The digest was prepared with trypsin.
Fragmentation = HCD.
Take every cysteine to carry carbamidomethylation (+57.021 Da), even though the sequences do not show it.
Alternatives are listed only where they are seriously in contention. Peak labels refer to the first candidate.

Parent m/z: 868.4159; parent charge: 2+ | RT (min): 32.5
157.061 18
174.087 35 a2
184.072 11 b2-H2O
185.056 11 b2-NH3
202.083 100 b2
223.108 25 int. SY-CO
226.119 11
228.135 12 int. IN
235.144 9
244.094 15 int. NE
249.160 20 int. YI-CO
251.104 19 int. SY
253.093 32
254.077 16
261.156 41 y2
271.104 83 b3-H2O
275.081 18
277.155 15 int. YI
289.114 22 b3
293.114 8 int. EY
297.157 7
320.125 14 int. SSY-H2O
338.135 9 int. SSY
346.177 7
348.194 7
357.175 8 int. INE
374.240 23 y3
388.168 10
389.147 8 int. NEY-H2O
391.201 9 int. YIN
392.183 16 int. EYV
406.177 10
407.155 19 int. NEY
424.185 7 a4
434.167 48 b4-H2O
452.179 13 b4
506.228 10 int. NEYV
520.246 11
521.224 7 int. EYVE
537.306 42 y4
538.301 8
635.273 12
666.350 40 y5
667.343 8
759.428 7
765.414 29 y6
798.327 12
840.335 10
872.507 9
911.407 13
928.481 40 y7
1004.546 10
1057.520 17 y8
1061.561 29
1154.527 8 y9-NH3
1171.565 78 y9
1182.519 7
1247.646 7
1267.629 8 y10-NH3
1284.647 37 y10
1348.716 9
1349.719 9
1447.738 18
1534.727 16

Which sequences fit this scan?
NSSYINEYVEYLNK
How sure: confident
Alternatives: none close
Probable second peptide in the scan: NCITSVGPGSAVEFGLK (2+), giving b2 at 275.081, b3 at 388.168, y10 at 1004.546, y11 at 1061.561, y14 at 1348.716